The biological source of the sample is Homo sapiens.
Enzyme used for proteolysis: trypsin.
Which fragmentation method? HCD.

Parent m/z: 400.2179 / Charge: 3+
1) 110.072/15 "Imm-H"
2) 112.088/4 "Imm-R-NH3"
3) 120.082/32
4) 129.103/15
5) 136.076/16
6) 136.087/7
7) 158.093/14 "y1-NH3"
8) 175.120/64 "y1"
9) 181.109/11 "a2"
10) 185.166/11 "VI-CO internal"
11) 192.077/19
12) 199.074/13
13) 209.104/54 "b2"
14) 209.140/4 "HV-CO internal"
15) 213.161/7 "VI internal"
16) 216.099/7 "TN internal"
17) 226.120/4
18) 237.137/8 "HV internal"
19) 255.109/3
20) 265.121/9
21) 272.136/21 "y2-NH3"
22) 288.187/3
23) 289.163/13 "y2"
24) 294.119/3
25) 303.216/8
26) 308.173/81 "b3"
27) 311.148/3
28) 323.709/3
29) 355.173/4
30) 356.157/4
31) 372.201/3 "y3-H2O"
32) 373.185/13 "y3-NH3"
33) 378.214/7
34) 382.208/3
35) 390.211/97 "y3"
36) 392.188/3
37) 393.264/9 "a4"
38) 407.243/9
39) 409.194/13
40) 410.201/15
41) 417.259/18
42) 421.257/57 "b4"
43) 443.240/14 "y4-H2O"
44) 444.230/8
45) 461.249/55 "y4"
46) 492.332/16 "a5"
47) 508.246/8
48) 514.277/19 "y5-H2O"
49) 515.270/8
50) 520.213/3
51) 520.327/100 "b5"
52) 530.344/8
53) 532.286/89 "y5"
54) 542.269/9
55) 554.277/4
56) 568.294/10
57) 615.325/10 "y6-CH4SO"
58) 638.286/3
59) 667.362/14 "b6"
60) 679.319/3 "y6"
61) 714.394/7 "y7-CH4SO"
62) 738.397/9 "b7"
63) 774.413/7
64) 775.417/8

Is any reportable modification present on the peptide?
Yes. Reportable: oxidation on M6.

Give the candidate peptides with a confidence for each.
AHVIVM[+15.9949]AATNR
P(correct): 0.99

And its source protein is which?
Transitional endoplasmic reticulum ATPase (VCP, P55072), residues 339 to 349.

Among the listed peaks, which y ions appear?
y1, y2, y3, y4, y5 and y6.

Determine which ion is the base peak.
The peak at m/z 520.327 is b5: the first 5 residues (AHVIV), charge 1+.

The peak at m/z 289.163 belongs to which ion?
At m/z 289.163: y2, corresponding to the last 2 residues (NR), charge 1+.